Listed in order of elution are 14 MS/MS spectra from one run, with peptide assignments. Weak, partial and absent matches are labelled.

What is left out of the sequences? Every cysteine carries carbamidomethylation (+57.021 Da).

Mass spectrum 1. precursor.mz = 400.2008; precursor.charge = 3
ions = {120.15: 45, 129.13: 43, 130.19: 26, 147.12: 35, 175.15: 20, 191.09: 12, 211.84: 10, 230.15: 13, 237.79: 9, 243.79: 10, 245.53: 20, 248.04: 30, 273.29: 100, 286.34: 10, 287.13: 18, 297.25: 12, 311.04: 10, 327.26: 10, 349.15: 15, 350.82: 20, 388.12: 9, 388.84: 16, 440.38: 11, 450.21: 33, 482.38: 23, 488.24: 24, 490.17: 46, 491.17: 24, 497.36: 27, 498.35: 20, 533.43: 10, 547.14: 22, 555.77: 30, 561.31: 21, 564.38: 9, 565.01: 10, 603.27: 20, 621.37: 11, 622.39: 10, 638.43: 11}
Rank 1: AFRDMQTTTK
ID confidence: 0.99
Bonds covered: 7 of 9 | Protein: Peptidase S41 (BK022_26465, A0A1S1NZK6) | Location: 89-98
What each peak is: 147.12 y1, 248.04 y2, 349.15 y3, 175.15 y3++, 450.21 y4, 564.38 y9++, 490.17 b4, 245.53 b4++, 311.04 b5++, 129.13 y1-H2O, 230.15 y2-H2O, 191.09 a2, 120.15 immonium F

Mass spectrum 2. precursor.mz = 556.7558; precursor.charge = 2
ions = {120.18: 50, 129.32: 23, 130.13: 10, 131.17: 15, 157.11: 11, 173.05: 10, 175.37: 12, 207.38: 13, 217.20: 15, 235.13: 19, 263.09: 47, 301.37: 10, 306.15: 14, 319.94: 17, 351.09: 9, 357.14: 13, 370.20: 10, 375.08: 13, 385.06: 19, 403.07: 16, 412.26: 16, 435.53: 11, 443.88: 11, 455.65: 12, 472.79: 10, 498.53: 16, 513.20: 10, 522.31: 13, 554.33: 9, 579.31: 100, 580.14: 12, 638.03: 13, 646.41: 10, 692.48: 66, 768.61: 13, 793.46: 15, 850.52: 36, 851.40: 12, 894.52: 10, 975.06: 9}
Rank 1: FDGTIGSEMR
ID confidence: 0.99
Bonds covered: 7 of 9
What each peak is: 175.37 y1, 306.15 y2, 522.31 y4, 579.31 y5, 692.48 y6, 793.46 y7, 850.52 y8, 263.09 b2, 319.94 b3, 157.11 y1-H2O, 403.07 b4-H2O, 235.13 a2, 580.14 y5 M+1, 851.40 y8 M+1

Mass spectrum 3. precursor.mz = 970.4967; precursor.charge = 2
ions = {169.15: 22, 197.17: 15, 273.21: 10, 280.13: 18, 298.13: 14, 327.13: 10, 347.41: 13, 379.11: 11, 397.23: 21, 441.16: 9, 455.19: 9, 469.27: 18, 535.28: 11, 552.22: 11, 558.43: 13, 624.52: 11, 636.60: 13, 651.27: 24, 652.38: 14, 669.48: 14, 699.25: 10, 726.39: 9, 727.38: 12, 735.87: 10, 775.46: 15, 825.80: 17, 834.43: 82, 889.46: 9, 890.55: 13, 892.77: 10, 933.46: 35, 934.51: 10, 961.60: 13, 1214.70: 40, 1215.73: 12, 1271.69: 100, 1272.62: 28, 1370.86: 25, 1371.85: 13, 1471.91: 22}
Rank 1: SGQPVTVGPLAGTGQGADATR
ID confidence: 0.90
Bonds covered: 8 of 20 | Protein: Putative oxidoreductase (Tat pathway signal) (TK0001_2478, A0A2N9APL4) | Location: 408-428
What each peak is: 347.41 y3, 775.46 y8, 933.46 y10, 1214.70 y13, 1271.69 y14, 636.60 y14++, 1370.86 y15, 1471.91 y16, 834.43 y18++, 273.21 b3, 469.27 b5, 669.48 b7, 726.39 b8, 552.22 b6-H2O, 651.27 b7-H2O, 961.60 precursor-H2O++, 934.51 y10 M+1, 1215.73 y13 M+1, 1272.62 y14 M+1, 1371.85 y15 M+1

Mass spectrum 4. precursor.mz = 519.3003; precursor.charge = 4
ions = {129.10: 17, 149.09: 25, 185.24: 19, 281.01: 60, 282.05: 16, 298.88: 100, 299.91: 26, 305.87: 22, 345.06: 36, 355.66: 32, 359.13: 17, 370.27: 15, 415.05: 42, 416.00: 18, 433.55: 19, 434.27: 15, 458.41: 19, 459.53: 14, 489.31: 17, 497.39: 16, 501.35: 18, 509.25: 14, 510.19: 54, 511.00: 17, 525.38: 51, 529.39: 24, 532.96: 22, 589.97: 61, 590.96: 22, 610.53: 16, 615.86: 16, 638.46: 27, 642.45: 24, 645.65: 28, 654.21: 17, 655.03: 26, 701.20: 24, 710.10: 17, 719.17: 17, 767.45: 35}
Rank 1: LRGVVLEEGGPTSHIAIVAR
ID confidence: 0.99
Bonds covered: 9 of 19 | Protein: phosphoenolpyruvate--protein phosphotransferase (ptsP, A0A2N9AWY4) | Location: 352-371
What each peak is: 345.06 y3, 458.41 y4, 529.39 y5, 642.45 y6, 532.96 y10++, 355.66 y10+++, 589.97 y12++, 719.17 y14++, 525.38 b5, 638.46 b6, 767.45 b7, 610.53 b18+++ or a6

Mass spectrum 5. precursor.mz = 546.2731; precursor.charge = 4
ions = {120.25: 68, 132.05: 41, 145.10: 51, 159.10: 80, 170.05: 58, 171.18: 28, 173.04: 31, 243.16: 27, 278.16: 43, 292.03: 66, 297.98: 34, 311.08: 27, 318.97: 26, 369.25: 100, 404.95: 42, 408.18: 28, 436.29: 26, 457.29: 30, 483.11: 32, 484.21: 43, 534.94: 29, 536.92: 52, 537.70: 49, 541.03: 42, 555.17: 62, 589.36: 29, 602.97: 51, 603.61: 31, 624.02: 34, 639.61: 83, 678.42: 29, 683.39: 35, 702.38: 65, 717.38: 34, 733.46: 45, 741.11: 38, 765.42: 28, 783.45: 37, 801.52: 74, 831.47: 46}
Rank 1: WQNIKPQVDEIEFADGHR
ID confidence: 0.90
Bonds covered: 5 of 17 | Protein: Adenosylhomocysteinase (ahcY, A9VYP7) | Location: 354-371
What each peak is: 369.25 y3, 484.21 y4, 555.17 y5, 702.38 y6, 831.47 y7, 741.11 b12++, 120.25 immonium F, 159.10 immonium W

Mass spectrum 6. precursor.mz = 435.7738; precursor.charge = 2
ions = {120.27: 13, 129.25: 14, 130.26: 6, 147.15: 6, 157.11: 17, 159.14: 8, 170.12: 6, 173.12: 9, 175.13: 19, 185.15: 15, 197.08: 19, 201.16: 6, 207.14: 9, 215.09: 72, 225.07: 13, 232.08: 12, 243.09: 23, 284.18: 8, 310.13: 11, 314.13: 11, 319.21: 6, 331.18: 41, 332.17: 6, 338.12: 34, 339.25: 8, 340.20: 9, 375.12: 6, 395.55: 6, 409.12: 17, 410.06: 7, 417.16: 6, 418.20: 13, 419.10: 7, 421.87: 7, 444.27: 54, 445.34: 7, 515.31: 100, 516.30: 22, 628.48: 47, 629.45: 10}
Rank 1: ELIAIVGR
ID confidence: 0.98
Bonds covered: 6 of 7
What each peak is: 175.13 y1, 232.08 y2, 331.18 y3, 444.27 y4, 515.31 y5, 628.48 y6, 243.09 b2, 157.11 y1-H2O, 314.13 y3-NH3, 225.07 b2-H2O, 338.12 b3-H2O, 409.12 b4-H2O, 215.09 a2, 445.34 y4 M+1, 516.30 y5 M+1, 629.45 y6 M+1

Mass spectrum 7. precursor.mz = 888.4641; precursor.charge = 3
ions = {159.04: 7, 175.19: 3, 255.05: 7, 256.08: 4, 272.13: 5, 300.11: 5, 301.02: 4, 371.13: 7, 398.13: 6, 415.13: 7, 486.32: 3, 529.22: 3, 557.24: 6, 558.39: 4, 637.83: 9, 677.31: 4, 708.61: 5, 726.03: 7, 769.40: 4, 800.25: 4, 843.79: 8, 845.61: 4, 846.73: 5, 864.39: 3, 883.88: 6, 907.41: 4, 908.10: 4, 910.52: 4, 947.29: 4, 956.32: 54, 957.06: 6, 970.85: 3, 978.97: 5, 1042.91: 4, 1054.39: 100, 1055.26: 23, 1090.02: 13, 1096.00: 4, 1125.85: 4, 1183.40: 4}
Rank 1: WLDAAPVPGAPTSGFATTAVSRPTHR
ID confidence: 0.90
Bonds covered: 6 of 25 | Protein: DUF2628 domain-containing protein (KEC54_14415, A0AAX3WC70) | Location: 125-150
What each peak is: 175.19 y1, 637.83 y19+++, 1054.39 y21++, 1090.02 y22++, 300.11 b2, 415.13 b3, 486.32 b4, 557.24 b5, 272.13 a2, 956.32 y19++ or b20++

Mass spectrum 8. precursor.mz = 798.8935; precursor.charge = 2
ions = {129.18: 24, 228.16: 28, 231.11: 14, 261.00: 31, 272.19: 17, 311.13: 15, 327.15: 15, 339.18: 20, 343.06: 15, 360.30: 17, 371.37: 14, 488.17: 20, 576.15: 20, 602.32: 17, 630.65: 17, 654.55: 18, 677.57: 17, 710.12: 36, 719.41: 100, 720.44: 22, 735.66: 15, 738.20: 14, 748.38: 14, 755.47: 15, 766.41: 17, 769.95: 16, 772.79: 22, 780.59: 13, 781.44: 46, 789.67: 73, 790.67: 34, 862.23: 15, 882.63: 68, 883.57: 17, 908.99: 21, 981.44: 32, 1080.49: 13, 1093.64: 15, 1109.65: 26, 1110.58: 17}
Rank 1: GAMEVQVYPGSSLMK
ID confidence: 0.90
Bonds covered: 4 of 14 | Protein: C4-dicarboxylate ABC transporter (dctP, A0A1S1P477) | Location: 66-80
What each peak is: 719.41 y7, 360.30 y7++, 882.63 y8, 981.44 y9, 1109.65 y10, 488.17 b5, 371.37 b4-H2O, 129.18 b2 or y1-H2O, 789.67 precursor-H2O++, 720.44 y7 M+1, 883.57 y8 M+1, 1110.58 y10 M+1

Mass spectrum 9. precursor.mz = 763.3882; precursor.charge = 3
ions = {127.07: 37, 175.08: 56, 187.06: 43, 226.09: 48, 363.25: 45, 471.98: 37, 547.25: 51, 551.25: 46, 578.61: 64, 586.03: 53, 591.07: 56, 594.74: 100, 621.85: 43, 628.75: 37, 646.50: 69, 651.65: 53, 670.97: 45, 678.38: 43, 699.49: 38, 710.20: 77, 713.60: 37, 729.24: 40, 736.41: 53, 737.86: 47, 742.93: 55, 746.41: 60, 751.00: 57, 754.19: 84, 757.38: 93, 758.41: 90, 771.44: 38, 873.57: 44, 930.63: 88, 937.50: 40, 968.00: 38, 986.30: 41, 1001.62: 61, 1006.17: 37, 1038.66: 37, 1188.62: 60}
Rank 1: AMDSIREQGEAVAGNIVALSEK
ID confidence: 0.90
Bonds covered: 10 of 21 | Protein: Methyl-accepting chemotaxis protein (KEC54_15885, A0A2N9AQD0) | Location: 387-408
What each peak is: 363.25 y3, 547.25 y5, 646.50 y6, 873.57 y8, 930.63 y9, 1001.62 y10, 551.25 y11++, 591.07 y17+++, 628.75 y18+++, 986.30 y19++, 1188.62 b11, 594.74 b11++, 175.08 a2

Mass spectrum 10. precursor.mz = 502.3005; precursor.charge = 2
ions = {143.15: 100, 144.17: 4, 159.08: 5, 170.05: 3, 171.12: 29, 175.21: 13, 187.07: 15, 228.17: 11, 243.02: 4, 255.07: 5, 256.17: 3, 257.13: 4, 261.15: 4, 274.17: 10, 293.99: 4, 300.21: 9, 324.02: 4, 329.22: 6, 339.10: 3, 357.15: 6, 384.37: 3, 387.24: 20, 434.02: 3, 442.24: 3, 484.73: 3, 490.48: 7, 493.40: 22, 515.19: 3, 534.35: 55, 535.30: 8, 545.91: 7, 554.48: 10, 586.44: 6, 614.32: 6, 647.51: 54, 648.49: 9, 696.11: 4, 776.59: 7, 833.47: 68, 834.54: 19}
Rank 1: GLGELFIVR
ID confidence: 0.99
Bonds covered: 7 of 8
What each peak is: 175.21 y1, 274.17 y2, 387.24 y3, 534.35 y4, 647.51 y5, 776.59 y6, 833.47 y7, 171.12 b2, 228.17 b3, 357.15 b4, 257.13 y2-NH3, 339.10 b4-H2O, 143.15 a2, 329.22 a4, 442.24 a5, 493.40 precursor-H2O++, 535.30 y4 M+1, 648.49 y5 M+1, 834.54 y7 M+1

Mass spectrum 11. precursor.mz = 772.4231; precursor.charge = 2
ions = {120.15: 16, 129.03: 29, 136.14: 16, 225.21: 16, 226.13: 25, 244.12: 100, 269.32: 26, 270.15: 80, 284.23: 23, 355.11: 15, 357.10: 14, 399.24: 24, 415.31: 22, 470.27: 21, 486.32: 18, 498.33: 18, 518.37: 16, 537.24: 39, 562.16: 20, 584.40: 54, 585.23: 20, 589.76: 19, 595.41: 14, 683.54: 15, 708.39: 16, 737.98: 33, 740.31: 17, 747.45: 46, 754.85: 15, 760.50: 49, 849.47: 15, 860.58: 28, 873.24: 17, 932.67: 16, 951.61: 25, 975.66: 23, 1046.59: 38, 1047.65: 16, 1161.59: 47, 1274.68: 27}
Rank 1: VGLLDADIYGPSVPK
ID confidence: 0.99
Bonds covered: 8 of 14
What each peak is: 244.12 y2, 584.40 y6, 747.45 y7, 860.58 y8, 975.66 y9, 1046.59 y10, 1161.59 y11, 1274.68 y12, 270.15 b3, 498.33 b5, 226.13 y2-H2O, 470.27 a5, 129.03 a2 or y1-H2O, 136.14 immonium Y, 585.23 y6 M+1, 1047.65 y10 M+1

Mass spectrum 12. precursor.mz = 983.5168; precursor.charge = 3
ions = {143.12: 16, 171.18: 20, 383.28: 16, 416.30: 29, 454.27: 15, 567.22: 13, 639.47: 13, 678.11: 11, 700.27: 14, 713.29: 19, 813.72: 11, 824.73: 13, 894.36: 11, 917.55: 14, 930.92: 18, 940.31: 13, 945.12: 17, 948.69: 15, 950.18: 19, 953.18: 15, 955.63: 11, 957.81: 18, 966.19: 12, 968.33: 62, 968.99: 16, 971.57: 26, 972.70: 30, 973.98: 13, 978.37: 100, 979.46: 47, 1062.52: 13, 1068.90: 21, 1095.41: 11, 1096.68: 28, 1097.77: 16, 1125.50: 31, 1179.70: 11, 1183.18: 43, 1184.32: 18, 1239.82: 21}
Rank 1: AVETALDGGSLPLVAGGDHSLSLGSIDGALR
ID confidence: 0.60
What each peak is: 416.30 y4, 813.72 y17++, 968.33 y20++, 1096.68 y23++, 1125.50 y24++, 171.18 b2, 700.27 b7, 971.57 y10-NH3, 383.28 b4-H2O, 454.27 b5-H2O, 567.22 b6-H2O, 143.12 a2

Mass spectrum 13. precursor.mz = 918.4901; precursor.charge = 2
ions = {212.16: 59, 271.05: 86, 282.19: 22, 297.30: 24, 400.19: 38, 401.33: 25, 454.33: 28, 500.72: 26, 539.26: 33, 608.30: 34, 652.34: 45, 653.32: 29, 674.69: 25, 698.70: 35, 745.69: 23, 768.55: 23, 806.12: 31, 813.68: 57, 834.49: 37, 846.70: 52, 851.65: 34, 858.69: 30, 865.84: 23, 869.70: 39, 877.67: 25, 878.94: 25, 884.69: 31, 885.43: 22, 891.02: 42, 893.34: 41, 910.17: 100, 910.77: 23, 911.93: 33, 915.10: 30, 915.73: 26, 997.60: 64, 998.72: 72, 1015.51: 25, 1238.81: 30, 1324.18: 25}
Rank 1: NGVEVVGLAPTFPGGFFK
ID confidence: 0.90
Bonds covered: 6 of 17 | Protein: SAM-dependent methyltransferase (BK022_17430, A0A1S1P4Z0) | Location: 193-210
What each peak is: 652.34 y6, 997.60 y9, 1238.81 y12, 271.05 b3, 400.19 b4, 768.55 b8

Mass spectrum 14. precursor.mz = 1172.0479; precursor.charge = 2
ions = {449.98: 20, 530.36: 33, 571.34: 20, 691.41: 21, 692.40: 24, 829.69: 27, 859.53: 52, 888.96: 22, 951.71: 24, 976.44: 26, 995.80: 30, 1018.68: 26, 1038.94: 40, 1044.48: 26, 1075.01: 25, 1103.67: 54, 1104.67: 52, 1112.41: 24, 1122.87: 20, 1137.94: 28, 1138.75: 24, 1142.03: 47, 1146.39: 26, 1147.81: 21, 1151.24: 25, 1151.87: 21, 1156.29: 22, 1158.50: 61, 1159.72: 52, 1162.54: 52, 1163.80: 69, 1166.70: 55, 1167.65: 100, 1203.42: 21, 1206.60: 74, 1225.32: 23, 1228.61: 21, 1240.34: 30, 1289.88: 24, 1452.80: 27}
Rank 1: ATFTGWNLYADPFPAGALCDR
ID confidence: 0.90
Bonds covered: 5 of 20
What each peak is: 691.41 y6, 859.53 y8, 1103.67 y10, 1289.88 y12, 1452.80 y13

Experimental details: The sample material stems from Methylorubrum extorquens PA1. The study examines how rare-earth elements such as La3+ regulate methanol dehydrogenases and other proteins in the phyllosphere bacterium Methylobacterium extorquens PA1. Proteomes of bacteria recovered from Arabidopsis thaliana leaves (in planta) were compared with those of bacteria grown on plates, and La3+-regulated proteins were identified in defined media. Recorded for this sample: strain: PA1; material: bacterial cells; setting: in planta (Arabidopsis thaliana phyllosphere). Proteolytic enzyme: trypsin. Spectra were recorded on Orbitrap Fusion using HCD fragmentation. Fragment masses are of low resolution, good to about 0.5 m/z.